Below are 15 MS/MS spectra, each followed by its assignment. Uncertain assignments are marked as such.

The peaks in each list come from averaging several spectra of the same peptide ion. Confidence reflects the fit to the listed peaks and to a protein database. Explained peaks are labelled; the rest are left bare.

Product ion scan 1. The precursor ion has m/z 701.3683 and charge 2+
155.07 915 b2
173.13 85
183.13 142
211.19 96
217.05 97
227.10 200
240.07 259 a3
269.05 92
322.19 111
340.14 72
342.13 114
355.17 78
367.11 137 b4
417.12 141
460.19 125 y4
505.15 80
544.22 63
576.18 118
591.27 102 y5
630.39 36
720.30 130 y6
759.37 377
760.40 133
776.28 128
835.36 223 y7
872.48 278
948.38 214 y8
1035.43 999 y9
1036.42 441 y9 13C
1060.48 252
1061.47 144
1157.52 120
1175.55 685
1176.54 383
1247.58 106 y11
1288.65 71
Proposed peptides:
1. GPLVSIDEMEAIK [confident, 99%]

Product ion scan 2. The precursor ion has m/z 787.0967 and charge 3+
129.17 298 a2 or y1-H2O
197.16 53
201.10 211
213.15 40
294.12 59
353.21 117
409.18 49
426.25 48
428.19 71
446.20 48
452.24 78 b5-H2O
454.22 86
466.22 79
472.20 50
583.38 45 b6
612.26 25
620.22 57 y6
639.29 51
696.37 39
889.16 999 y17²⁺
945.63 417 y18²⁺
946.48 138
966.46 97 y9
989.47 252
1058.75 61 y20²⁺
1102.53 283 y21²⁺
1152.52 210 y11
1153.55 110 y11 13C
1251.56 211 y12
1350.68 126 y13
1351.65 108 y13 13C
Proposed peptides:
1. GVSLLLPTDIVVADKFAADAESK [probable, 90%]

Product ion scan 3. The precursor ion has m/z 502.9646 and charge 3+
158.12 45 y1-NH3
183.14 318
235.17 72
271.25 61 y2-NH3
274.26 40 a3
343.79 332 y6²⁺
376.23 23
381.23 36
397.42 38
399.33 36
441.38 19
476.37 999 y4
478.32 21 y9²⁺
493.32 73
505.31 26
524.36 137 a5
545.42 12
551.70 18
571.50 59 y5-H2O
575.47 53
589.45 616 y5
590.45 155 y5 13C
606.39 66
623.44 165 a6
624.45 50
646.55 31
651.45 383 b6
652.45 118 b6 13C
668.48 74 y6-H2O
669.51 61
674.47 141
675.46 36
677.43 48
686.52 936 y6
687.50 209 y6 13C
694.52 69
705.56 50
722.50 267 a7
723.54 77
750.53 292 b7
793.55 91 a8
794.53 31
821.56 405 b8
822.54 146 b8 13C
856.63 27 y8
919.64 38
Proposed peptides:
1. FGPHLVVAPLSTLR [probable, 90%]

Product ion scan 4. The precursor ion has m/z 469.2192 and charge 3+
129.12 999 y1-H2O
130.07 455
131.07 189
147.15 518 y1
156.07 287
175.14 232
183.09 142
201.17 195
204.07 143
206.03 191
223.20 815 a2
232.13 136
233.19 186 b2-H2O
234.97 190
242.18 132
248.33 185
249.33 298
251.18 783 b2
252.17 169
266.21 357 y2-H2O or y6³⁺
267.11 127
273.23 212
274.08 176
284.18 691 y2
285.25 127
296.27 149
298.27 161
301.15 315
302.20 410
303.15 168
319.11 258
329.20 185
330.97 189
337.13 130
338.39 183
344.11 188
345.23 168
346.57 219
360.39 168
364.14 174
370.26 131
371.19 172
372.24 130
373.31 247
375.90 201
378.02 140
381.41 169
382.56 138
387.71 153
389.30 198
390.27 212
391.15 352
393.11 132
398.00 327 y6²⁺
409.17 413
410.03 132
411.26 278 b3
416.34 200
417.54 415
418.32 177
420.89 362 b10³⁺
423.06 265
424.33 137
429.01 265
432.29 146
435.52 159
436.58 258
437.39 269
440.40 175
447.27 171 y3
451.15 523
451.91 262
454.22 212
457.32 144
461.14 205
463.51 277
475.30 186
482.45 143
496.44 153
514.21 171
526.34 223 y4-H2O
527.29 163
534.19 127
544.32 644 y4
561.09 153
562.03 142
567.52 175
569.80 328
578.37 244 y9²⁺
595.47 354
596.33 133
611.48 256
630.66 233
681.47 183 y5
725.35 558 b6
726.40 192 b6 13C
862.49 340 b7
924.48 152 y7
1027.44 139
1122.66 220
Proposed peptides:
1. HLC[Carbamidomethyl]AENHPYHK [confident, 99%]

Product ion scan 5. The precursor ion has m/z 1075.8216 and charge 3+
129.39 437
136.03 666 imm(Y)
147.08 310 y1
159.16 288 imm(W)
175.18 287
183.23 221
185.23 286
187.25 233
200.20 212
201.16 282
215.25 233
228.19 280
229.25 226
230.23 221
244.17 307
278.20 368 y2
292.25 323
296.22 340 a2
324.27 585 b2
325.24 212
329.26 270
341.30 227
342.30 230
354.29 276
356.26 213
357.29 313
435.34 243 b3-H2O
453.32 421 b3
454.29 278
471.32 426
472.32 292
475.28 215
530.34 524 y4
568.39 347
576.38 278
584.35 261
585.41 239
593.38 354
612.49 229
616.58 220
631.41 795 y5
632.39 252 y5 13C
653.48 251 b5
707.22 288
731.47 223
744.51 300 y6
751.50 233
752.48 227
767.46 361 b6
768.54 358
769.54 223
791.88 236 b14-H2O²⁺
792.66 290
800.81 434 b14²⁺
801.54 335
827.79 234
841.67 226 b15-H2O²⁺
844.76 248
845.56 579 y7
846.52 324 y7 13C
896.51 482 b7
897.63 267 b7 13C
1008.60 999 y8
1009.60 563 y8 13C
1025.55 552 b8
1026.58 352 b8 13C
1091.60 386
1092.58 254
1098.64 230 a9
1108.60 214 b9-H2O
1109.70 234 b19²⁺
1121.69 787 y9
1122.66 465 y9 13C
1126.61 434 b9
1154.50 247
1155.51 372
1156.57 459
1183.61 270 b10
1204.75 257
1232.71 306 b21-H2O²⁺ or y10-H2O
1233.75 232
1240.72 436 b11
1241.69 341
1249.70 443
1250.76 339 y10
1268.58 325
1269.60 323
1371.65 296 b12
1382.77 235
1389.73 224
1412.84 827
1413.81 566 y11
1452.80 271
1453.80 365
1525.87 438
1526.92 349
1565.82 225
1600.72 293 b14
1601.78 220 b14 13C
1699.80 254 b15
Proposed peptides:
1. HWESLNEETGGMNDVLYQ[Deamidated]LYTITHDMK [probable, 85%]
2. HWESLNEETGGMN[Deamidated]DVLYQLYTITHDMK [unlikely, 15%]
These differ only in where the modification sits.

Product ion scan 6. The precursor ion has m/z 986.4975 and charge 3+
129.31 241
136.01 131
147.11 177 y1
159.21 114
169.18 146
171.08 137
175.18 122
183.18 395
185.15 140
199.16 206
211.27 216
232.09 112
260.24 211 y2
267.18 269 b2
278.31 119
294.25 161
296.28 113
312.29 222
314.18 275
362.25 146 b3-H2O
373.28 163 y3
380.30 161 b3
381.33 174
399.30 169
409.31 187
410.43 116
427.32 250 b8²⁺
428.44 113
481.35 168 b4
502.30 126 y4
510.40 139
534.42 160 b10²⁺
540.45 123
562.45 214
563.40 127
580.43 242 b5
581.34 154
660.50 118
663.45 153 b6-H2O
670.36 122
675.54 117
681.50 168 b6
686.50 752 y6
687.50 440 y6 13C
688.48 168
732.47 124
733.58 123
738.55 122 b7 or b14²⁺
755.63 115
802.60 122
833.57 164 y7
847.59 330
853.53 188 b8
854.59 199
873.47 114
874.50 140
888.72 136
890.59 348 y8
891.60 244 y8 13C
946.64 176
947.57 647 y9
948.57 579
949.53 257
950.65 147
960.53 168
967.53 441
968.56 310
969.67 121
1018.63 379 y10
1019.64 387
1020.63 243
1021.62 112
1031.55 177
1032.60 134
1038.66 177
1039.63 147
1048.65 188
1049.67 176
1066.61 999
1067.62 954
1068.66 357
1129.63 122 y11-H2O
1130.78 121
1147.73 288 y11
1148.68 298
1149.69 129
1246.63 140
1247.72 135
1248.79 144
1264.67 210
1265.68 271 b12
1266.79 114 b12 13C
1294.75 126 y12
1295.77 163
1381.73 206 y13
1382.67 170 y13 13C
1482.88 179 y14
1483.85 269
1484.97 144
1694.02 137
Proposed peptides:
1. HEITVTGDN[Deamidated]VPTPITSFEAGGFPSEILK [confident, 99%]

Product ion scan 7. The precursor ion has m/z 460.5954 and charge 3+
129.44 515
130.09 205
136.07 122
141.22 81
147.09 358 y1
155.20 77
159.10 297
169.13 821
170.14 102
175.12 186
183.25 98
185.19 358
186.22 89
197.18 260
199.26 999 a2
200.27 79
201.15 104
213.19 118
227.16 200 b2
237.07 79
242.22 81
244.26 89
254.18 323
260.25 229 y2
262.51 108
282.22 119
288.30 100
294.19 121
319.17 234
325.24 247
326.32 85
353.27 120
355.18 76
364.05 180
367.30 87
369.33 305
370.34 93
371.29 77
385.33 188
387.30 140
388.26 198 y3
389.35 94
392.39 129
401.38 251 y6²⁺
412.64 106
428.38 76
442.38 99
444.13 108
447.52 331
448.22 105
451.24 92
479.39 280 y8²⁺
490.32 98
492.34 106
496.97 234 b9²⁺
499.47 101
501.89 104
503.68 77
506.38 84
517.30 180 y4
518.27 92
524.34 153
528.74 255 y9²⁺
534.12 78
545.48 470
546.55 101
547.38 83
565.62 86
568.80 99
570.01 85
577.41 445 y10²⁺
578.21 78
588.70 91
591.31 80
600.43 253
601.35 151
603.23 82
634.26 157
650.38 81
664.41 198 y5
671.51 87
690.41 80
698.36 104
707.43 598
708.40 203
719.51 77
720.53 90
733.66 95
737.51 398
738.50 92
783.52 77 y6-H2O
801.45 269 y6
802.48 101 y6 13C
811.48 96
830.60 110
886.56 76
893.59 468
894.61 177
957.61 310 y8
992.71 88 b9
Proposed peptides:
1. ILPVGVHM[Oxidation]EQLK [confident, 99%]

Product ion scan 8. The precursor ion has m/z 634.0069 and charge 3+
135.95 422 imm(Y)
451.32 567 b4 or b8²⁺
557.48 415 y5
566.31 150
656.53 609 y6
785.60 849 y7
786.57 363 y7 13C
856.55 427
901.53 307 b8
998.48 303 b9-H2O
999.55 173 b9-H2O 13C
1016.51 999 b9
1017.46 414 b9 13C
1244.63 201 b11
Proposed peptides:
1. HTVLYDDGDVEVLILAK [probable, 90%]

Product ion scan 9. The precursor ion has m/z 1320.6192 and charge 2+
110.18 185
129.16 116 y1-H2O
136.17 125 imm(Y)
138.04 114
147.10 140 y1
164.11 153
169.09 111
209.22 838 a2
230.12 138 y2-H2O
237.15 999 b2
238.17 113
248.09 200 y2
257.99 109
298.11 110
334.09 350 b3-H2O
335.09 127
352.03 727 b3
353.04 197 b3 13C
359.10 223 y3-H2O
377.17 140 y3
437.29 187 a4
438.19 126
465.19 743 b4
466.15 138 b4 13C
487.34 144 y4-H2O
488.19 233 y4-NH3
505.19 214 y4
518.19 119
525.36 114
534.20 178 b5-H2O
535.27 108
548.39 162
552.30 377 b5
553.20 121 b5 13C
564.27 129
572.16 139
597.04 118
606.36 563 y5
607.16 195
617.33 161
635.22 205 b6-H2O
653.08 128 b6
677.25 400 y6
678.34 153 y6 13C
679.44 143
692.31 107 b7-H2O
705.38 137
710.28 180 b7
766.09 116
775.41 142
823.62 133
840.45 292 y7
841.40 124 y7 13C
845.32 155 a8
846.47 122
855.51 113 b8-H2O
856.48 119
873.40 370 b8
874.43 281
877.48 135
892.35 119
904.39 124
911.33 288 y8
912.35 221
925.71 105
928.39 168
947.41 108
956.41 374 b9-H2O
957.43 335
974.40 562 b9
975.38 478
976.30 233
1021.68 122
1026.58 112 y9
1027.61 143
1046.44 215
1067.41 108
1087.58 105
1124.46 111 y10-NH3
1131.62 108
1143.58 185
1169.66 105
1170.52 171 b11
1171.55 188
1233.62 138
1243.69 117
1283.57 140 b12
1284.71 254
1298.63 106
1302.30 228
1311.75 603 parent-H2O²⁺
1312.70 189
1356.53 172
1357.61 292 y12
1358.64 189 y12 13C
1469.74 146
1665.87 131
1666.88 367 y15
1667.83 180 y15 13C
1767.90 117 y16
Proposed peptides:
1. HVDISTGYTPVLN[Deamidated]TDDAYATQETK [likely, 80%]
2. HVDISTGYTPVLNTDDAYATQ[Deamidated]ETK [unlikely, 20%]
These differ only in where the modification sits.

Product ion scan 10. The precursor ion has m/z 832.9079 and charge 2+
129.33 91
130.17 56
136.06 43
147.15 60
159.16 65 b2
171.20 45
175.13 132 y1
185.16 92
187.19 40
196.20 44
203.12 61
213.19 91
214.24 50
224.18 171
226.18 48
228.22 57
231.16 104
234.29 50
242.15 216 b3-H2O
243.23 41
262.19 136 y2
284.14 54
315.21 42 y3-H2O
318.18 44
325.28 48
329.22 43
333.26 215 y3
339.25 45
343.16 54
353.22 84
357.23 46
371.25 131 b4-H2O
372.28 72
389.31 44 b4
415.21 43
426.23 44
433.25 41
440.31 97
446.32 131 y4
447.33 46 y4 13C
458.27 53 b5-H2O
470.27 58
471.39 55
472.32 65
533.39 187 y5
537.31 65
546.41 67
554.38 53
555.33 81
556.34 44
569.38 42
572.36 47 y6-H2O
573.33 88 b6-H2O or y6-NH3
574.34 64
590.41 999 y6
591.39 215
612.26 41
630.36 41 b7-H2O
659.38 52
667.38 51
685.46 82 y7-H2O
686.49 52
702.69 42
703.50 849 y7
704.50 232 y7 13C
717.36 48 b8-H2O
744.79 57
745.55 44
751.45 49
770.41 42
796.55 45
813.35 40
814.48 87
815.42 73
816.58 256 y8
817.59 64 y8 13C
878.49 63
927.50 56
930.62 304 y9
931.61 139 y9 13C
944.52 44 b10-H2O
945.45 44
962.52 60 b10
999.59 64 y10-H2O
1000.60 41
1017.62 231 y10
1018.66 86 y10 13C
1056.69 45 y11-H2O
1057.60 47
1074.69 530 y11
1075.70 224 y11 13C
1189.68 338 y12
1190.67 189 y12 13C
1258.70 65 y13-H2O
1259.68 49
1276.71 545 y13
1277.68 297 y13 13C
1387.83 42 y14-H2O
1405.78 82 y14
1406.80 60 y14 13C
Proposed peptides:
1. GTTESDGSNIIGSLASR [confident, 99%]

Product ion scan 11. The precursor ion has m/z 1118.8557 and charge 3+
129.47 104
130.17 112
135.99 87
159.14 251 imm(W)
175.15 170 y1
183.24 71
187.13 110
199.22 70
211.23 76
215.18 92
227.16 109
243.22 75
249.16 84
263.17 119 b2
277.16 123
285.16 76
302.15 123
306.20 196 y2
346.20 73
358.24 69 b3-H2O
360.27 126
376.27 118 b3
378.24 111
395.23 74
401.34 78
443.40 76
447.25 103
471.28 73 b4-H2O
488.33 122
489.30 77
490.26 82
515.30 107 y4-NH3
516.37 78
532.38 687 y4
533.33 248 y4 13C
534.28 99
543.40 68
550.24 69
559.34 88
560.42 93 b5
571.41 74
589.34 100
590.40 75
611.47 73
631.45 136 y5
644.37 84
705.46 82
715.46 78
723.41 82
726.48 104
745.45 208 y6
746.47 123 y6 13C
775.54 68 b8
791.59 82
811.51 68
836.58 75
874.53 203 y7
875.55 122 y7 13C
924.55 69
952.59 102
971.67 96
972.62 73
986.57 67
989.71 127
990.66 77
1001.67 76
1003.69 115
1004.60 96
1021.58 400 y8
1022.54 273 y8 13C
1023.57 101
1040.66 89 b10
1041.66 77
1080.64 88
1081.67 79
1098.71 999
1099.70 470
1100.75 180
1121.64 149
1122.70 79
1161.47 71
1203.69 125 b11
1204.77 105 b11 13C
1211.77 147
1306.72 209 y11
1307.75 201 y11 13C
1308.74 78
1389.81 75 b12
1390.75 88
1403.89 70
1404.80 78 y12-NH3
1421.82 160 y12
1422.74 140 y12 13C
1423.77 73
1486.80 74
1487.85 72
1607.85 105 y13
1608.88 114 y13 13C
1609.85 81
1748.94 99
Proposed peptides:
1. FDLLAGGTHQYWTTGVWDGEVFENVPEMR [confident, 99%]

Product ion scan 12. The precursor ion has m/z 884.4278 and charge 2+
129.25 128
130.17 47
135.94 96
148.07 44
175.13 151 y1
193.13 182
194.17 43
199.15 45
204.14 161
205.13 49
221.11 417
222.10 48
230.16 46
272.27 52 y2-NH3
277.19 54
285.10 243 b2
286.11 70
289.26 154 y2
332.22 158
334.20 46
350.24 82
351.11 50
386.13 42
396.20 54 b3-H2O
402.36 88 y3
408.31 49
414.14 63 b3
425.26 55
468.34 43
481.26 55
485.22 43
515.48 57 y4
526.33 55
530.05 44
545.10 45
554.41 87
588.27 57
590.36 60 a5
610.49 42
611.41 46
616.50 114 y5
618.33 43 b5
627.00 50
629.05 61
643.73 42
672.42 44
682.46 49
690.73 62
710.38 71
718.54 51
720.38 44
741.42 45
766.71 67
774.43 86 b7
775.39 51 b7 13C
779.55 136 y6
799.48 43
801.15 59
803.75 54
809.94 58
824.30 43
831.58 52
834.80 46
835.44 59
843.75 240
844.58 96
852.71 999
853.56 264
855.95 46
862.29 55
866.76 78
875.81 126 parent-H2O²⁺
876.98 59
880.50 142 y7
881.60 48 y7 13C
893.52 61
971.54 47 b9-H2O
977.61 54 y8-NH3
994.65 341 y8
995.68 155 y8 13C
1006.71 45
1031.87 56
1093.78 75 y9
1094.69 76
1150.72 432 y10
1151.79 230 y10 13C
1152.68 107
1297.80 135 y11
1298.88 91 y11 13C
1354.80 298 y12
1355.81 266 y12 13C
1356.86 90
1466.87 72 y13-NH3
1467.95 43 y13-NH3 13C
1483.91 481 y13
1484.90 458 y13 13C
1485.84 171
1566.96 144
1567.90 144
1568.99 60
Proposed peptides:
1. HM[Oxidation]EGFGVNTYTLINR [confident, 99%]

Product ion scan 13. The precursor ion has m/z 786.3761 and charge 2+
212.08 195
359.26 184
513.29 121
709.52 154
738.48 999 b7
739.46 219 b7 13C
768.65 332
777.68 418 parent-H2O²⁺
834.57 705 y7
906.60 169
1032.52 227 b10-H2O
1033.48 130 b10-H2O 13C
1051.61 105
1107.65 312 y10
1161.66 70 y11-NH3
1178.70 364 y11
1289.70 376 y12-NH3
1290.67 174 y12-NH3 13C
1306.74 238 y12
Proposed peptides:
1. HQQASDAPNTFVEK [probable, 90%]

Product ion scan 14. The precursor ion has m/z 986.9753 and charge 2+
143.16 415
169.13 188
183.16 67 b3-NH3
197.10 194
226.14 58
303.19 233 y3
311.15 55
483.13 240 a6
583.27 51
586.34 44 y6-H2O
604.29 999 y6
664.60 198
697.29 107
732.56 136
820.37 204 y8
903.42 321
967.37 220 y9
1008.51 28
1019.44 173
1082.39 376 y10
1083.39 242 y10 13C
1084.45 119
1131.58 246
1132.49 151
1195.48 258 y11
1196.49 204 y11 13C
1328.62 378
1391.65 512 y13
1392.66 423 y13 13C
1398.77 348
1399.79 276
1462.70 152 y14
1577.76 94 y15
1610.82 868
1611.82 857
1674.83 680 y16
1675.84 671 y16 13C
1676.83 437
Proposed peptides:
1. GAAVPDAPVIDM[Oxidation]SEPGFGAR [confident, 99%]

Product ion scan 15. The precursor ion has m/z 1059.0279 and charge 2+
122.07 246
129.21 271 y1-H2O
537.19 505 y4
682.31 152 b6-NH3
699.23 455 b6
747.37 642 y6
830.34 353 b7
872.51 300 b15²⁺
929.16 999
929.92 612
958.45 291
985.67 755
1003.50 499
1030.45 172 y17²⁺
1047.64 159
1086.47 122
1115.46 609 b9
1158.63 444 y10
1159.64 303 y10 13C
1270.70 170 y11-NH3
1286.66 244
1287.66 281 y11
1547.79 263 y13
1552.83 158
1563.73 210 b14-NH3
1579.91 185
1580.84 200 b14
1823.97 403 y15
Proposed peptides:
1. GHVFEEMQ[Deamidated]RPGTPLYNIK [likely, 75%]
2. GHVFEEMQR[Deamidated]PGTPLYNIK [unlikely, 20%]
These differ only in where the modification sits.

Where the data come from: The analysed material came from Zea mays. Fragmented using HCD. Low-resolution MS/MS; allow 0.5 m/z on fragment masses.